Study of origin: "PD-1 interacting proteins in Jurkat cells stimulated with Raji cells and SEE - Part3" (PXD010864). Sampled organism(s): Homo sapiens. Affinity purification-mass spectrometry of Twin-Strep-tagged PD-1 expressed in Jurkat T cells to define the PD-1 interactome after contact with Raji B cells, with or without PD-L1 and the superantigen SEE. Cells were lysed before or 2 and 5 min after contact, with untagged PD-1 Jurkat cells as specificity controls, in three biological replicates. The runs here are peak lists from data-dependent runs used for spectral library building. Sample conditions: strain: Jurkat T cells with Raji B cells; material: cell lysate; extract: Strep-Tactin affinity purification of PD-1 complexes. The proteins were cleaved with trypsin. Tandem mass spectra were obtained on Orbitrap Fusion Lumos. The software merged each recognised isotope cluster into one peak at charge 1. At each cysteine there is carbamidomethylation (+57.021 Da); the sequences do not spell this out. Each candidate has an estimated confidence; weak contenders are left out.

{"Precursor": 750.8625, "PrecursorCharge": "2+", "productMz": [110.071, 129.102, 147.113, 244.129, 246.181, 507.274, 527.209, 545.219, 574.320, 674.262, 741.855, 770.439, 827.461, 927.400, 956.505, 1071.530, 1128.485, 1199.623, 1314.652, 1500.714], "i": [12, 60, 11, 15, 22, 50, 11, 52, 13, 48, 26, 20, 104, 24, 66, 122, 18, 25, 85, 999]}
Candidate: GEDKDEGPVAEQVK
Reliability: 99%
Modifications: none
Elemental formula: C62H101N17O26
Bond coverage: 9 of 13
Protein match: Ataxin-2-like protein (ATXN2L, Q8WWM7)
Protein's organism: Homo sapiens
Measured neutral mass: 1499.710 Da
Identified fragments:
129.102: y1-H2O
147.113: y1
246.181: y2
527.209: b5-H2O
545.219: b5
574.320: y5
674.262: b6
741.855: p-H2O++
770.439: y7
827.461: y8
927.400: b9
956.505: y9
1071.530: y10
1199.623: y11
1314.652: y12
1500.714: p